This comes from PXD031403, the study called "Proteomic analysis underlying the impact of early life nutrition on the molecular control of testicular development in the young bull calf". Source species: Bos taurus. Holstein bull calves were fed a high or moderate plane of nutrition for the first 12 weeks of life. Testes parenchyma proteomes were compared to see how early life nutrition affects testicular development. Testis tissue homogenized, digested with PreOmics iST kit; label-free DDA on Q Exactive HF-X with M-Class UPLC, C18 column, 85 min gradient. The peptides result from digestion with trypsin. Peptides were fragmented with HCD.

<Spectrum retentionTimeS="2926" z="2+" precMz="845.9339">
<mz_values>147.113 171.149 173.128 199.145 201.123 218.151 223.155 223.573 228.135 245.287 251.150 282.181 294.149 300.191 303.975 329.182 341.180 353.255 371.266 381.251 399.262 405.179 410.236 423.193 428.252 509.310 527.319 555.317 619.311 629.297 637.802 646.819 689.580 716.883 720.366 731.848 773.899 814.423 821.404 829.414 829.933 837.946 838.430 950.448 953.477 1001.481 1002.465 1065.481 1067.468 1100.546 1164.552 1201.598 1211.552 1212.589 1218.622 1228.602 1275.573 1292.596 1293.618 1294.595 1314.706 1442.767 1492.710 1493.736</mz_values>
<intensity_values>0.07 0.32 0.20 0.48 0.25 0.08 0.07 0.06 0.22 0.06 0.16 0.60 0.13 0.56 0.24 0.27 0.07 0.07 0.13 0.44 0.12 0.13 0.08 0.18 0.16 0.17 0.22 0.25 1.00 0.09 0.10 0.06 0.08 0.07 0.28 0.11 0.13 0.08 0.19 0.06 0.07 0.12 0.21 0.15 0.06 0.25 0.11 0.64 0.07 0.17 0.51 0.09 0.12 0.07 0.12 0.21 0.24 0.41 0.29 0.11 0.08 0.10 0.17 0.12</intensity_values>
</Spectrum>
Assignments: y1 at 147.113, a2 at 171.149, int VT-CO at 173.128, b2 at 199.145, int VT at 201.123, int VQ at 228.135, b3-H2O at 282.181, y2 at 294.149, b3 at 300.191, int TVQ at 329.182, a4 at 371.266, b4-H2O at 381.251, b4 at 399.262, y3-H2O at 405.179, y3 at 423.193, int VTVQ at 428.252, b5-H2O at 509.310, b5 at 527.319, y5-CH4SO at 555.317, y5 at 619.311, y11-H2O 2+ at 637.802, y6 at 720.366, y7 at 821.404, y8 at 950.448, b9-H2O at 953.477, y9-CH4SO at 1001.481, y9 at 1065.481, y10-CH4SO at 1100.546, y10 at 1164.552, y11-CH4SO at 1228.602, y11-NH3 at 1275.573, y11 at 1292.596, y13 at 1492.710
Rank 1: VVTVQVDETTPVEM(+15.99)K - very strong
Mods: oxidation on M14
Precursor mass error: +2.2 ppm
Cleavages seen: 12 of 14
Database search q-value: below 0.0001
Protein: Basement membrane-specific heparan sulfate proteoglycan core protein (LAMA1, F1MEG3)
Species: Bos taurus
Stretches of unproven order: P11-V12